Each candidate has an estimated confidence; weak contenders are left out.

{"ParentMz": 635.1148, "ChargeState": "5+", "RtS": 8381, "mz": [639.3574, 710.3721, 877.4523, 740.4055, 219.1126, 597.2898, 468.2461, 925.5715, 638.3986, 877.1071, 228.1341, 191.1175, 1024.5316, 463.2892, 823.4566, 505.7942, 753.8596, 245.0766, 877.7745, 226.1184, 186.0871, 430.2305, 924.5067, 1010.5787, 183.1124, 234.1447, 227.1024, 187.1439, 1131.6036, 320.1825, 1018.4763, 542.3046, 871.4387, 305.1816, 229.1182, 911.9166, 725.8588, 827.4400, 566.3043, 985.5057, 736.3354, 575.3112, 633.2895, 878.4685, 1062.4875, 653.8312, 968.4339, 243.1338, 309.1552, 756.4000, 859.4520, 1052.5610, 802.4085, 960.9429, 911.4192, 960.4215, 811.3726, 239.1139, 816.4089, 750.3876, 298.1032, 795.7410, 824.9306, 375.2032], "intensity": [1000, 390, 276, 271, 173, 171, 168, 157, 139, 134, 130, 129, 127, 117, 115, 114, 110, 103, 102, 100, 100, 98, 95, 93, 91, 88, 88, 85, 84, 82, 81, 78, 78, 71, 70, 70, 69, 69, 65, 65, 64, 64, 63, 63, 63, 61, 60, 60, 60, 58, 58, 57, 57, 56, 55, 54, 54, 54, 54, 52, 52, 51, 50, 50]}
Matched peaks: 542.3046 (y6); 639.3574 (y7); 320.1825 (y7²⁺); 740.4055 (y8); 1024.5316 (y10); 375.2032 (y11³⁺); 877.1071 (y24³⁺); 228.1341 (b2); 811.3726 (b14²⁺); 960.9429 (b17²⁺); 859.4520 (y9-H2O); 430.2305 (y9-H2O²⁺); 309.1552 (int. PGGP)
Likeliest peptide: INAEDPEHMFRPSPGEIQVFHTPGGPGVR - 90%
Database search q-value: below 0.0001
Source protein: Biotin carboxylase (accC, Q8KG13)
Observed mass: 3170.538 Da

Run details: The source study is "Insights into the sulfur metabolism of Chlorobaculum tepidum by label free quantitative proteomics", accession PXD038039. Species: Chlorobaculum tepidum TLS. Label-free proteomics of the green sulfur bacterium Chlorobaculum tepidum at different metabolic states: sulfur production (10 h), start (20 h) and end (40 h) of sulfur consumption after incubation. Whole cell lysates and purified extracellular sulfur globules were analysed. Sample details: material: whole cell lysate; time: 40 hours post incubation. For digestion, trypsin was used. Fragmented using HCD.